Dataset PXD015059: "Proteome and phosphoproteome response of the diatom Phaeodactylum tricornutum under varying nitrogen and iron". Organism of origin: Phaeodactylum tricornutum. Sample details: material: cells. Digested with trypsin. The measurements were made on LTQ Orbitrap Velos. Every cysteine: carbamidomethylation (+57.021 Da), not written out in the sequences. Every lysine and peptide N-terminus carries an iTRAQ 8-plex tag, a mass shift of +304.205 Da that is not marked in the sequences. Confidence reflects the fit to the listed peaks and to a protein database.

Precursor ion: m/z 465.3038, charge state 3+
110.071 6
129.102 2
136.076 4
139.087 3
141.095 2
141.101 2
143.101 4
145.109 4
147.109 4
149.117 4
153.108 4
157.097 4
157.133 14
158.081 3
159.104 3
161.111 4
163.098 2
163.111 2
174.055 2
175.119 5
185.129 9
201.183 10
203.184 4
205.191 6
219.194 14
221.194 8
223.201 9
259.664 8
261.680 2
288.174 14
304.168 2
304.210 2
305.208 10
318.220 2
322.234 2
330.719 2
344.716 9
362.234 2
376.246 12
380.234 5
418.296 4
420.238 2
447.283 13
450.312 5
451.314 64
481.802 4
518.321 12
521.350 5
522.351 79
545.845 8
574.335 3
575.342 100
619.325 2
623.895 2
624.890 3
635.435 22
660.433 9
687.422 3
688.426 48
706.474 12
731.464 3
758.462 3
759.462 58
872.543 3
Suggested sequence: AAAGLALAK (99%)
Modifications: only the fixed ones | Formula: C49[13C]14H112N16[15N]2O16 | Calculated monoisotopic mass: 1392.8914 Da | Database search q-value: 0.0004 | Protein match: NAD(P)(+) transhydrogenase (Si-specific) (PHATRDRAFT_45428, B7FXN2) | Protein positions: 659-667 | Taxon: Phaeodactylum tricornutum | Measured neutral mass: 1392.890 Da | Residues the ladder does not order: none
Fragment matches: 157.133 [internal LA-28], 185.129 [internal LA], 261.680 [y2(2+)], 305.208 [whole tag], 318.220 [y3(2+)], 376.246 [b1], 447.283 [b2], 451.314 [y1], 518.321 [b3], 522.351 [y2], 575.342 [b4], 635.435 [y3], 660.433 [a5], 688.426 [b5], 706.474 [y4], 731.464 [a6], 759.462 [b6], 872.543 [b7]